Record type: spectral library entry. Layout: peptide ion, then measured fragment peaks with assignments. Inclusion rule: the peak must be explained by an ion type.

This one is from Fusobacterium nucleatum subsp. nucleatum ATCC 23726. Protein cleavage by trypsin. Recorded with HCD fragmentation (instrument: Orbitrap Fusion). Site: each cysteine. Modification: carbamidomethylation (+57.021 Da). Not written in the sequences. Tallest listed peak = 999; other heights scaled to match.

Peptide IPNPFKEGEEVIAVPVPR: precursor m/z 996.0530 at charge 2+
	171.112/130 "internal-AV"
	183.149/159 "a2"
	211.144/181 "b2"
	212.103/300 "internal-PN"
	217.134/126 "internal-PF-CO"
	245.129/137 "internal-PF"
	255.145/174 "y2-NH3"
	272.171/172 "y2"
	276.171/90 "internal-FK"
	325.188/213 "b3"
	359.173/94 "internal-NPF"
	373.224/237 "internal-PFK"
	456.223/107 "internal-PNPF"
	468.294/754 "y4"
	502.262/103 "internal-PFKE"
	567.352/147 "y5"
	638.398/262 "y6"
	697.398/110 "b6"
	711.897/165 "y13²⁺"
	712.403/188 "y13²⁺ M+1"
	751.477/234 "y7"
	808.432/128 "b7-H2O"
	833.964/494 "y15²⁺"
	834.462/599 "y15²⁺ M+1"
	850.550/268 "y8"
	882.470/95 "y16-NH3²⁺"
	883.469/105 "b8"
	890.987/112 "y16²⁺"
	939.505/431 "y17²⁺"
	979.580/271 "y9"
	987.524/150 "prec-NH3²⁺"
	1165.657/979 "y11"
	1276.670/137 "y12-H2O"
	1294.699/999 "y12"
	1422.798/385 "y13"
	1569.879/154 "y14"
	1570.875/162 "y14 M+1"
	1666.892/402 "y15"
	1667.906/450 "y15 M+1"
	1780.952/191 "y16"
Chance of being right: 99%

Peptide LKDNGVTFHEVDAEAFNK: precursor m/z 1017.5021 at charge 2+
	201.088/157 "internal-AE"
	242.188/154 "b2"
	243.144/150 "y2-H2O"
	244.129/456 "y2-NH3"
	261.156/999 "y2"
	272.125/209 "internal-AEA"
	287.102/211 "internal-DNG"
	316.113/152 "internal-DAE"
	357.215/190 "b3"
	408.226/464 "y3"
	479.262/547 "y4"
	511.253/125 "b5-NH3"
	515.226/163 "internal-TFHE"
	608.307/179 "y5"
	627.339/133 "b6"
	678.340/162 "b12²⁺"
	679.337/498 "y6"
	794.377/222 "y7"
	893.431/246 "y8"
	1012.521/188 "b9"
	1022.491/210 "y9"
	1141.577/231 "b10"
	1142.522/202 "y10-NH3"
	1159.529/364 "y10"
	1240.645/187 "b11"
	1306.616/269 "y11"
	1407.651/545 "y12"
	1563.739/152 "y14"
Chance of being right: 99%

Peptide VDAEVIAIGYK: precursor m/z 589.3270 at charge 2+
	129.104/999 "y1-H2O"
	130.088/354 "y1-NH3"
	136.077/849 "imm. Y"
	147.115/707 "y1"
	187.110/364 "a2"
	215.106/691 "b2"
	258.150/284 "a3"
	286.145/263 "b3"
	300.161/159 "internal-AEV"
	316.119/216 "internal-DAE"
	367.205/533 "y3"
	415.195/302 "b4"
	480.287/391 "y4"
	551.328/414 "y5"
	664.411/509 "y6"
	746.464/116 "y7-NH3"
	763.481/416 "y7"
	892.523/204 "y8"
	963.559/301 "y9"
	1078.592/256 "y10"
Chance of being right: 99%

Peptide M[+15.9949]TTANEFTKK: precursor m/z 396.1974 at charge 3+
	120.080/754 "imm. F"
	129.102/999 "y1-H2O"
	130.086/346 "y1-NH3"
	145.097/229 "internal-TA-CO"
	147.113/337 "y1"
	155.082/54 "internal-TA-H2O"
	173.092/106 "internal-TA"
	185.092/239 "b2-CH4SO"
	186.089/95 "internal-AN"
	212.139/84 "internal-TK-H2O"
	221.094/53 "a2"
	230.150/326 "internal-TK"
	244.093/84 "internal-NE"
	249.090/144 "b2"
	262.166/57 "y4²⁺"
	275.208/213 "y2"
	315.128/50 "internal-ANE"
	317.683/76 "y5-H2O²⁺"
	332.133/64 "b3-H2O"
	357.178/52 "b4-CH4SO"
	376.258/322 "y3"
	383.711/73 "y6²⁺"
	391.160/53 "internal-NEF"
	419.225/56 "y7²⁺"
	469.752/48 "y8²⁺"
	505.312/47 "y4-H2O"
	523.326/229 "y4"
	634.358/117 "y5-H2O"
	652.369/177 "y5"
	749.388/109 "y6-NH3"
	766.410/187 "y6"
	820.425/51 "y7-NH3"
	837.449/88 "y7"
Chance of being right: 99%